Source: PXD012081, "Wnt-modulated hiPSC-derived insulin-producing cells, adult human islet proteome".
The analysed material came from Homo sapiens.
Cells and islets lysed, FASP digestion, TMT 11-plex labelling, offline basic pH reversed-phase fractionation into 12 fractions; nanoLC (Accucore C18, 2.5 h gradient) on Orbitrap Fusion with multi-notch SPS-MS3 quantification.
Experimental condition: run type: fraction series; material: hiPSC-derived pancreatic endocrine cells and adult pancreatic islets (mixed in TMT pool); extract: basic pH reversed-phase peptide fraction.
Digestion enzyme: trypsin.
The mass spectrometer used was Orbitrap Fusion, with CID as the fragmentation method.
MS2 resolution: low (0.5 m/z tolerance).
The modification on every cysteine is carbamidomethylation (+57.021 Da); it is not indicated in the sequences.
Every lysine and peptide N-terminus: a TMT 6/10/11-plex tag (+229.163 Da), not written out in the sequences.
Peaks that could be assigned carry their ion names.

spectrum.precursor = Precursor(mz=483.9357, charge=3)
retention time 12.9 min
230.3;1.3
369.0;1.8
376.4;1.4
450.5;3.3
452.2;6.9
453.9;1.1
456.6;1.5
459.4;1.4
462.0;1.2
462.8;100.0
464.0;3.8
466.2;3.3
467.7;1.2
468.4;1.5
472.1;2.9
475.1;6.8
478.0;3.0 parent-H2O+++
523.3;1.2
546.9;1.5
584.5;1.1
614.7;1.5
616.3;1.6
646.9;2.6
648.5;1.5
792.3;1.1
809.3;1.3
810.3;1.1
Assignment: RSQYYM(+15.99)K
Reliability: 0.90
Not ruled out: nothing close
Calculated monoisotopic mass: 1448.7852 Da | Mass error: +0.1 ppm | Explained intensity: 2% | Cleavages seen: 0 of 6 | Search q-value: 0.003 | Measured neutral mass: 1448.785 Da